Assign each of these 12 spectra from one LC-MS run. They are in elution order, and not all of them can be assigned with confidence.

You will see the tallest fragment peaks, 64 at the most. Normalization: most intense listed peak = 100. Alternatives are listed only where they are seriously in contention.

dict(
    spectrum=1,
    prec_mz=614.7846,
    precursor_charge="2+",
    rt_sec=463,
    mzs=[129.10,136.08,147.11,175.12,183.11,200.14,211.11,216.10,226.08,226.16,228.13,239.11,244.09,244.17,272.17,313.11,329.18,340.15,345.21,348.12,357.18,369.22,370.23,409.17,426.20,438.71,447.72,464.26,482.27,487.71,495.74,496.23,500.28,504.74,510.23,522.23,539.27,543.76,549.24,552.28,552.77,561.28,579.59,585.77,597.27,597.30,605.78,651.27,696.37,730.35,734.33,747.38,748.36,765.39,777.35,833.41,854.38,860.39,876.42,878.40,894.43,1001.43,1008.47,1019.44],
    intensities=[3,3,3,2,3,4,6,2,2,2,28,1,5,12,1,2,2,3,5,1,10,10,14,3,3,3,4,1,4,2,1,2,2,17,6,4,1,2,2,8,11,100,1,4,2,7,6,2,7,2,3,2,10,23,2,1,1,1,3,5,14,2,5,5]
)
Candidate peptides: no reliable match
Observed mass: 1227.555 Da

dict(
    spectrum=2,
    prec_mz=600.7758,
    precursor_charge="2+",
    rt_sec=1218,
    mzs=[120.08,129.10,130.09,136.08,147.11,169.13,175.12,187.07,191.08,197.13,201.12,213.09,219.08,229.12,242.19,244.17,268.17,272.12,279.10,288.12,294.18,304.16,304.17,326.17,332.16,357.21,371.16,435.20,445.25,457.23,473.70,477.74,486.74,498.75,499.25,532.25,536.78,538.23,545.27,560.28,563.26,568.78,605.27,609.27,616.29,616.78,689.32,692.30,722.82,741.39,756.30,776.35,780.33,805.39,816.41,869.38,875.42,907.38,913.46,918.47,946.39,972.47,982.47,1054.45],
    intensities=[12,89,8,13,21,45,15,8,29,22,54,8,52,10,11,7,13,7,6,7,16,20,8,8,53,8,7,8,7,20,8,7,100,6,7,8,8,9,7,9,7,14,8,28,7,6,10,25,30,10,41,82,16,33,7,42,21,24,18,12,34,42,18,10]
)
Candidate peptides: {"M[Oxidation]ALLM[Dioxidation]AEMSR": 0.50, "M[Oxidation]ALLMAEM[Dioxidation]SR": 0.35}
Positional isomers that this scan does not fully resolve.
Observed mass: 1199.537 Da
Peak assignments under the best match:
332.16: b3
219.08: b2
869.38: y7
756.30: y6
191.08: a2
982.47: y8
175.12: y1
568.78: parent-CH4SO++
268.17: b3-CH4SO
435.20: y7++
304.17: a3
445.25: b4

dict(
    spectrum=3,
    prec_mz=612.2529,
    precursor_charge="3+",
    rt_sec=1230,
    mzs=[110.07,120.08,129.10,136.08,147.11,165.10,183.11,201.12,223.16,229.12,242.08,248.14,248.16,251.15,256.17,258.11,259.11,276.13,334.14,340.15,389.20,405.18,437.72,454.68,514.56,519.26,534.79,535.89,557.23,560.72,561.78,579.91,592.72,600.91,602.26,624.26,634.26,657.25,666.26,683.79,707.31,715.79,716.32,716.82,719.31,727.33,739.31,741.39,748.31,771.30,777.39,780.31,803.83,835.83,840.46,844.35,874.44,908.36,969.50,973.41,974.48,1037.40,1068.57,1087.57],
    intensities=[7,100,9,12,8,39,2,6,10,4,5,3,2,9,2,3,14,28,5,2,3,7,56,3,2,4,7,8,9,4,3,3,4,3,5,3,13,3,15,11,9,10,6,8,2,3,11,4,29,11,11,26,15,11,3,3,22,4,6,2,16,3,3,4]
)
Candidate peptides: {"FQEVFM[Oxidation]EHMSNM[Dioxidation]EK": 0.55, "FQEVFM[Oxidation]EHM[Dioxidation]SNMEK": 0.30}
Positional isomers that this scan does not fully resolve.
Observed mass: 1833.737 Da
Peak assignments under the best match:
120.08: imm(F)
276.13: b2
666.26: y10++
259.11: b2-NH3
634.26: y10-CH4SO++
683.79: y11-CH4SO++
771.30: y6
715.79: y11++
129.10: y1-H2O
147.11: y1
405.18: b3
110.07: imm(H)
560.72: y9-CH4SO++
592.72: y9++
908.36: y7
844.35: y13++
1037.40: y8
657.25: y10-H2O++
454.68: y7++
248.14: a2

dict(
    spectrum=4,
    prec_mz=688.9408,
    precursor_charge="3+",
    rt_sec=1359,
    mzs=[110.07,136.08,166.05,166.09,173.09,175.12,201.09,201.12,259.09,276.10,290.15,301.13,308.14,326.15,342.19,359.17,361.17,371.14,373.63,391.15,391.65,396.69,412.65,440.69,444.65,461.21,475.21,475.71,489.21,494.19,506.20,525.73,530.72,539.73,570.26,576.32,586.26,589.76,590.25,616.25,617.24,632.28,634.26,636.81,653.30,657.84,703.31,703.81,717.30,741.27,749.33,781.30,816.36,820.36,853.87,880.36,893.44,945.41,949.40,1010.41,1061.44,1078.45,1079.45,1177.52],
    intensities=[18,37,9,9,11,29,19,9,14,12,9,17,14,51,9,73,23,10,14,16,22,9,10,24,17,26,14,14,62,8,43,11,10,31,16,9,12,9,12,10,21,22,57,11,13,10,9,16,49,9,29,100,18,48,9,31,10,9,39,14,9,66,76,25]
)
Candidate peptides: {"TSHYPYAEEVM[Oxidation]QM[Dioxidation]C[Carbamidomethyl]DR": 0.90}
Observed mass: 2063.801 Da; Order taken from the database: T1-H3, Q12-C14
Peak assignments:
1079.45: b9 isotope
1078.45: b9
489.21: b4
326.15: b3
820.36: b7
949.40: b8
136.08: imm(Y)
539.73: b9++
749.33: b6
175.12: y1
461.21: a4
1177.52: b10
110.07: imm(H)
444.65: y6++
475.71: b8++ isotope
308.14: b3-H2O
475.21: b8++
586.26: b5
590.25: int(PYAEE)
371.14: y5++
530.72: b9-H2O++
412.65: y6-CH4SO++
741.27: y5
290.15: y2
494.19: y7++

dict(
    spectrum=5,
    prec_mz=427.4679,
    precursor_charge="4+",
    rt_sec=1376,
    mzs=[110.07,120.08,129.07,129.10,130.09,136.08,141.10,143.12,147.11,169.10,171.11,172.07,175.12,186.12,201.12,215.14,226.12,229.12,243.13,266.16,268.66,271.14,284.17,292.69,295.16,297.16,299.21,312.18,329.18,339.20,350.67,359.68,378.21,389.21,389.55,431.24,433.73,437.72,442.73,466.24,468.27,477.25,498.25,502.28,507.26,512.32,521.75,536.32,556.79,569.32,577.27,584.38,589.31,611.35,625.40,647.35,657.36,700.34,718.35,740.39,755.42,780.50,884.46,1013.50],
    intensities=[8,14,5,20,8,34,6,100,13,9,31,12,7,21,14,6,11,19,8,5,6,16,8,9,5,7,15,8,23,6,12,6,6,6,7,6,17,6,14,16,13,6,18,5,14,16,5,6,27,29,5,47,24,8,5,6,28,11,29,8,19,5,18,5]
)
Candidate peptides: {"GLK[Carbamidomethyl]YQEGGVESAFHK": 0.65}
Observed mass: 1705.842 Da
Peak assignments:
143.12: a2
136.08: imm(Y)
171.11: b2
718.35: y6
589.31: y5
129.10: y1-H2O
466.24: y9++
120.08: imm(F)
147.11: y1
350.67: y6-H2O++
700.34: y6-H2O
130.09: y1-NH3
284.17: y2
110.07: imm(H)
339.20: b3-NH3
437.72: y8++
431.24: y3
359.68: y6++
647.35: b5
477.25: int(K[Carbamidomethyl]YQ)
521.75: y10-H2O++
502.28: y4
266.16: y2-H2O
295.16: y5++

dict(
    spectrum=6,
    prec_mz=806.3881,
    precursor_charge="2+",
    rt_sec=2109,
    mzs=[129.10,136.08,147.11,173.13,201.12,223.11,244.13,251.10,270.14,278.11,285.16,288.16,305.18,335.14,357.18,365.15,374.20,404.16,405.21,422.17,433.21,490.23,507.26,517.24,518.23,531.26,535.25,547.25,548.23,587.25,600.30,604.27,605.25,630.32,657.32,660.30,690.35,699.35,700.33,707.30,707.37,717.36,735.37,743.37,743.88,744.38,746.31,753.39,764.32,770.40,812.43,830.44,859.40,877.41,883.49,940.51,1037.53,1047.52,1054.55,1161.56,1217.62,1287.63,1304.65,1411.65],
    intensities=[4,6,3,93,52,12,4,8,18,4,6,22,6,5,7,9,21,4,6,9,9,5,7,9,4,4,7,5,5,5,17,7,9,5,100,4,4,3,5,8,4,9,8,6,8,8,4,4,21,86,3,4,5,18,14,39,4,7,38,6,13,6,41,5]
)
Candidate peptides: {"TVSYNGILGP[Oxidation]EC[Carbamidomethyl]GTK": 0.75}
Observed mass: 1610.762 Da
Peak assignments:
173.13: a2
201.12: b2
288.16: b3
764.32: y7
270.14: b3-H2O
877.41: y8
422.17: int(SYNG)
433.21: b4-H2O
605.25: b6-NH3
365.15: int(SYN)
717.36: b7-H2O
707.30: y6
735.37: b7
604.27: b6-H2O
1047.52: y10
305.18: y3
285.16: int(NGI)
1161.56: y11
136.08: imm(Y)
859.40: y8-H2O
1411.65: y13
547.25: b5-H2O
335.14: int(YNG)
548.23: b5-NH3
746.31: y7-H2O
707.37: a7
129.10: y1-H2O
830.44: b8-H2O
147.11: y1

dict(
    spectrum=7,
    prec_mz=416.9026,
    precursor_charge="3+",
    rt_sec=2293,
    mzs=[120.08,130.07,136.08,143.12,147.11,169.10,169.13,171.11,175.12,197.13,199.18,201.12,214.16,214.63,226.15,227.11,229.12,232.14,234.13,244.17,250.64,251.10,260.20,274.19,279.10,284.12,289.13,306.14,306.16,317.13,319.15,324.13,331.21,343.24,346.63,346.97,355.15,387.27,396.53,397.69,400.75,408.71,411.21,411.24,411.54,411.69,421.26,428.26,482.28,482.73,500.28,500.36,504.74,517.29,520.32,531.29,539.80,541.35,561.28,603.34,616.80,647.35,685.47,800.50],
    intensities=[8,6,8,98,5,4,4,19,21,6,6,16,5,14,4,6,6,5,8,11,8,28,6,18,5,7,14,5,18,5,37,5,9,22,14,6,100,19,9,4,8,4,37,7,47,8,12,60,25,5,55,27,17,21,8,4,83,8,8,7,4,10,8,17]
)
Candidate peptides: {"GIDYDK[Carbamidomethyl]LIVR": 0.90}
Observed mass: 1247.686 Da; Order taken from the database: G1-I2
Peak assignments:
143.12: a2
539.80: y8++
500.36: y4
482.28: y7++
343.24: y5++
175.12: y1
387.27: y3
171.11: b2
274.19: y2
800.50: y6
136.08: imm(Y)
400.75: y6++
685.47: y5
531.29: y8-NH3++

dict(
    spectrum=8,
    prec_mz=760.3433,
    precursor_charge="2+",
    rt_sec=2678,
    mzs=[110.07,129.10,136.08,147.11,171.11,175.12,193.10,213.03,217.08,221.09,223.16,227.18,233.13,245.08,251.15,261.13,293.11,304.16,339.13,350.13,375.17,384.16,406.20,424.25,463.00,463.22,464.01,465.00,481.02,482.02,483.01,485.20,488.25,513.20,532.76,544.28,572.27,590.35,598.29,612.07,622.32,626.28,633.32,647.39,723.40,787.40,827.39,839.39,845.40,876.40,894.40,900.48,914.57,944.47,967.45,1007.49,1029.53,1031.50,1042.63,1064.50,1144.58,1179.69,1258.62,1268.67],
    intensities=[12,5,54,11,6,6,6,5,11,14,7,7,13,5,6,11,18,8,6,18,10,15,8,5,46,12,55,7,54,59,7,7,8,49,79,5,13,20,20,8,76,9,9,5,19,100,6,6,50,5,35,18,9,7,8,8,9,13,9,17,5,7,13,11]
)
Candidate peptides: {"YGYEIPVDM[Dioxidation]LC[Carbamidomethyl]K": 0.40}
Observed mass: 1518.672 Da
Peak assignments:
136.08: imm(Y)
513.20: b4
894.40: y7
598.29: a5
384.16: b3
221.09: b2
147.11: y1
626.28: b5
1007.49: y8
485.20: a4
193.10: a2
129.10: y1-H2O
876.40: y7-H2O

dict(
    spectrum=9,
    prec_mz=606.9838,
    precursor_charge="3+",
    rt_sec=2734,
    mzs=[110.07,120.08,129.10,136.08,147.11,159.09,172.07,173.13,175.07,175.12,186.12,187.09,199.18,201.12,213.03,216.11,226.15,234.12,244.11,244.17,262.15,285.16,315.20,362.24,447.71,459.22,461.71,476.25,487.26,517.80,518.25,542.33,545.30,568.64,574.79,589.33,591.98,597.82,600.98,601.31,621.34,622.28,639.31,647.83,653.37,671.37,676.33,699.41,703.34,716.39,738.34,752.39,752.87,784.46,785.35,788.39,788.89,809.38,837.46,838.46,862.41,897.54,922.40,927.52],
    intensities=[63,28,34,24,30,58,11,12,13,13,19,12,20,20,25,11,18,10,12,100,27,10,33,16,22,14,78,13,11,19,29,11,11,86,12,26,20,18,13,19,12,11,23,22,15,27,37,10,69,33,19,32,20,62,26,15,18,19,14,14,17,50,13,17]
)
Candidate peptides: {"DSK[Carbamidomethyl]AYYHLLEQVAPK": 0.70}
Observed mass: 1817.930 Da
Peak assignments:
244.17: y2
568.64: y14+++
461.71: b7++
703.34: b11++
110.07: imm(H)
784.46: y7
897.54: y8
129.10: y1-H2O
315.20: y3
716.39: y12++
147.11: y1
518.25: b8++
671.37: y6
785.35: b6
136.08: imm(Y)
639.31: b10++
752.87: b12++
601.31: parent-NH3+++
517.80: y9++
226.15: y2-H2O
788.89: b13++ isotope
788.39: b13++
653.37: y6-H2O
459.22: b4
175.07: a2
922.40: b7
600.98: parent-H2O+++
574.79: b9++
542.33: y5
622.28: b5

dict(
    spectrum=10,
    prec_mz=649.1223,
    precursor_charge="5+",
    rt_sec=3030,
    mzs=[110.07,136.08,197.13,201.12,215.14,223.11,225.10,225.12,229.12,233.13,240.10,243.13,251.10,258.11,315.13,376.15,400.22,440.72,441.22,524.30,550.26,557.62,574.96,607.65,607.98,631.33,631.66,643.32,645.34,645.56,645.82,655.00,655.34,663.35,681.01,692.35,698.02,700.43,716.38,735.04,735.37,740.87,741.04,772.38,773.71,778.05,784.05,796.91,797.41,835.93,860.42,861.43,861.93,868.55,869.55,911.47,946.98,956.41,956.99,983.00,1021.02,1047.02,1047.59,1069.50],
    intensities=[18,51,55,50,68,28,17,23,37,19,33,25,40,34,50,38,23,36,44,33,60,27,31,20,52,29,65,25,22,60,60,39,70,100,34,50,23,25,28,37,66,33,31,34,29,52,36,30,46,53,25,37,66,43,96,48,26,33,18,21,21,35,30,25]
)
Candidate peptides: {"HSLPDLPYDYGALEPHIN[Deamidated]AQIM[Oxidation]QLHHSK": 0.55, "HSLPDLPYDYGALEPHINAQ[Deamidated]IM[Oxidation]QLHHSK": 0.10, "HSLPDLPYDYGALEPHINAQIM[Oxidation]Q[Deamidated]LHHSK": 0.10}
Positional isomers that this scan does not fully resolve.
Observed mass: 3240.575 Da
Peak assignments under the best match:
663.35: b6
735.37: y19+++
550.26: b5
835.93: y14++
136.08: imm(Y)
315.13: int(N[Deamidated]AQ)
376.15: int(PYD)
681.01: y18+++
773.71: y20+++
557.62: y14+++
860.42: y22+++
645.34: b6-H2O
1021.02: y18++
110.07: imm(H)
956.99: y16++
225.10: b2

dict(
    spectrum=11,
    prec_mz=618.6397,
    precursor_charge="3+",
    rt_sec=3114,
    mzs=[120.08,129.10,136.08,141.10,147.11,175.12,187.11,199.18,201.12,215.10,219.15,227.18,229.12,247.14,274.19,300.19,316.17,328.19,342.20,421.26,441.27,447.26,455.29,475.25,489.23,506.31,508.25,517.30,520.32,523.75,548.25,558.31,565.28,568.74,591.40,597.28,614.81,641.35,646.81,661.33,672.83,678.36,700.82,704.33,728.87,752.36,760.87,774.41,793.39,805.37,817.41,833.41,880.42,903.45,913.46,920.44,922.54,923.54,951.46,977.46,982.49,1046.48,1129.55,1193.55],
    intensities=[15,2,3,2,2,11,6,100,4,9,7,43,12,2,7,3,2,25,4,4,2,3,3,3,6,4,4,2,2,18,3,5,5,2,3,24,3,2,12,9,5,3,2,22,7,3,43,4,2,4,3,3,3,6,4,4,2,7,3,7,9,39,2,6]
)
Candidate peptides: no peptide assigned
Observed mass: 1852.897 Da

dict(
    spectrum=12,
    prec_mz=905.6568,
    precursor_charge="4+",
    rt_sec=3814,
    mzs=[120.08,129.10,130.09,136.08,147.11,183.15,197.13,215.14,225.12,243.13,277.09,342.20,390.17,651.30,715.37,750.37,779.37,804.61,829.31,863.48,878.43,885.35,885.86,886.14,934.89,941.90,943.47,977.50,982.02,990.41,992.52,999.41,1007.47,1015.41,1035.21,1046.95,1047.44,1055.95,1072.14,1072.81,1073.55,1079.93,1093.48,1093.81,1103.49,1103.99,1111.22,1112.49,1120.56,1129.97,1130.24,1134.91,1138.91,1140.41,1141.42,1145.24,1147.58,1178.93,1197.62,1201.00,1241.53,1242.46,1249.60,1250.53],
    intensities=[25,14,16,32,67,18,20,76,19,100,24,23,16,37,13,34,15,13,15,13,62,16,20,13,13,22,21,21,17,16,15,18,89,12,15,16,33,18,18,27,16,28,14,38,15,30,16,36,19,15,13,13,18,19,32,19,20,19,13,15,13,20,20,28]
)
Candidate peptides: {"EIVPYNM[Dioxidation]AHNAEHEAC[Carbamidomethyl]DLLMEIEQVDM[Oxidation]LEK": 0.20, "EIVPYNMAHNAEHEAC[Carbamidomethyl]DLLM[Dioxidation]EIEQVDM[Oxidation]LEK": 0.15}
Positional isomers that this scan does not fully resolve.
Observed mass: 3618.598 Da
Peak assignments under the best match:
243.13: b2
1007.47: y8
215.14: a2
147.11: y1
878.43: y7
1093.81: y27+++ isotope
651.30: y5
750.37: y6
136.08: imm(Y)
1250.53: b21++
342.20: b3
943.47: y8-CH4SO
197.13: int(VP)
1249.60: y10
225.12: b2-H2O
1120.56: y9
390.17: int(M[Oxidation]LE)
130.09: y1-NH3
129.10: y1-H2O
1093.48: y27+++
1241.53: b21-H2O++

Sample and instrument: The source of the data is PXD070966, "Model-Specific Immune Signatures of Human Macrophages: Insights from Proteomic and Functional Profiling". The biological source of the sample is Homo sapiens. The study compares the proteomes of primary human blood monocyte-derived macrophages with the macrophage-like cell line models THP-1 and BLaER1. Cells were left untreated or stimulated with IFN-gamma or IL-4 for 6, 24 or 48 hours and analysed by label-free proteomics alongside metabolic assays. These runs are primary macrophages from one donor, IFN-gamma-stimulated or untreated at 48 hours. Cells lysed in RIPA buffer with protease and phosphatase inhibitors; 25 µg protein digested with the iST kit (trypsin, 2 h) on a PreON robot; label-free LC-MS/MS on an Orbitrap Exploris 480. The sample: material: PBMC-derived macrophages; treatment: IFN-gamma; dose: 10 ng/mL; time: 48 h; medium: RPMI-1640 with 5% human serum and M-CSF. The peptides come from proteins digested with trypsin. Instrument: Orbitrap Exploris 480; fragmentation: HCD.